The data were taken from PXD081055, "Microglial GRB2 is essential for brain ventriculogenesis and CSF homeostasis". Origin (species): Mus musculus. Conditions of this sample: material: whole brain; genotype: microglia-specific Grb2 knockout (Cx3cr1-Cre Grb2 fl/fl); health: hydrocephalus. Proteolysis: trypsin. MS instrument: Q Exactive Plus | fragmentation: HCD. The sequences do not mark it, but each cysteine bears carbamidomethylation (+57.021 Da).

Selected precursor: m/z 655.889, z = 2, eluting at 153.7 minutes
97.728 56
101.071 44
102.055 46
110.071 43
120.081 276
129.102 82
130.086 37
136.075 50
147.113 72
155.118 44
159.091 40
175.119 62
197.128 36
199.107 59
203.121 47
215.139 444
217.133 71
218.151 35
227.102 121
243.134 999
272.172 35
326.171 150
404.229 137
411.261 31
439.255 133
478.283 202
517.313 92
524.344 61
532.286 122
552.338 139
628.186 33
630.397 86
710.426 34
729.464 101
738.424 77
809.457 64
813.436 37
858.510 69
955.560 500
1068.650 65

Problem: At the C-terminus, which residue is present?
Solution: K (lysine).

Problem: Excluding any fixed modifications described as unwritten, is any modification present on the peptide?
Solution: Nope.

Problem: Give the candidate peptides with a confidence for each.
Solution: IEIPEVLLWAK
ID confidence: 99%

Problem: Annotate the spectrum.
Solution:
102.055 → Imm-E
129.102 → y1-H2O
130.086 → y1-NH3
147.113 → y1
159.091 → Imm-W
199.107 → int. PE-CO
215.139 → a2
218.151 → y2
227.102 → int. PE
243.134 → b2
326.171 → int. PEV
404.229 → y3
439.255 → int. IPEV
478.283 → y8++
517.313 → y4
552.338 → int. PEVLL
630.397 → y5
729.464 → y6
738.424 → int. PEVLLW
858.510 → y7
955.560 → y8
1068.650 → y9